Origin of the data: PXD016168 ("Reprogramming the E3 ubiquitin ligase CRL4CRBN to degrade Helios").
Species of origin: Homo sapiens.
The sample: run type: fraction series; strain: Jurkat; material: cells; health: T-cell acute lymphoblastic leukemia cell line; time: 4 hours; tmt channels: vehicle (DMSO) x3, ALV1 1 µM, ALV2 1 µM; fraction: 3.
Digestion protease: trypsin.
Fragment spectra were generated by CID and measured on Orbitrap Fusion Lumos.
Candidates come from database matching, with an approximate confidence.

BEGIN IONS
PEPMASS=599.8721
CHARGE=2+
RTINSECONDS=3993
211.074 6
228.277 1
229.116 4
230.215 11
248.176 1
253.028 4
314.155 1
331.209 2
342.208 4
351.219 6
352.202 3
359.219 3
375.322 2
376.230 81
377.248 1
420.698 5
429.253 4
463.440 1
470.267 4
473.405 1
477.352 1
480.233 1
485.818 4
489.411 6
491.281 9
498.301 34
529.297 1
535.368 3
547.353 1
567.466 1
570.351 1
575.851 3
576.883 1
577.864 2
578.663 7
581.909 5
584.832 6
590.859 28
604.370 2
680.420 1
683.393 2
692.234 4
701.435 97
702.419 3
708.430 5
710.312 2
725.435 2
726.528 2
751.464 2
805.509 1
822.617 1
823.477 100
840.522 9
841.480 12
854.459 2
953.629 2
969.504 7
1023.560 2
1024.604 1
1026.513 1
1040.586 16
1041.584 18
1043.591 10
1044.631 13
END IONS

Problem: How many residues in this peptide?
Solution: Peptide length = 8 residues.

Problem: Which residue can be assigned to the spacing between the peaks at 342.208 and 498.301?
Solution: The peaks are 156.093 apart, matching arginine (R) with residue mass 156.101.

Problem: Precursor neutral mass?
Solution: That works out to 1197.730 Da: (m/z − 1.00728) × 2.

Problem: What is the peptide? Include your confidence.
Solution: (+42.01)-SVLRPLDK(+229.16)
Confidence in the match: very high
Also possible: n/a

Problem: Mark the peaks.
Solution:
b7 823.477
y4 701.435
b4 498.301
parent-H2O^2+ 590.859
y2 491.281
y5-NH3 840.522
y4^2+ 351.219
b6 708.430
b3 342.208
b2 229.116
y6^2+ 485.818
y7^2+ 535.368
y3 604.370
y6-NH3 953.629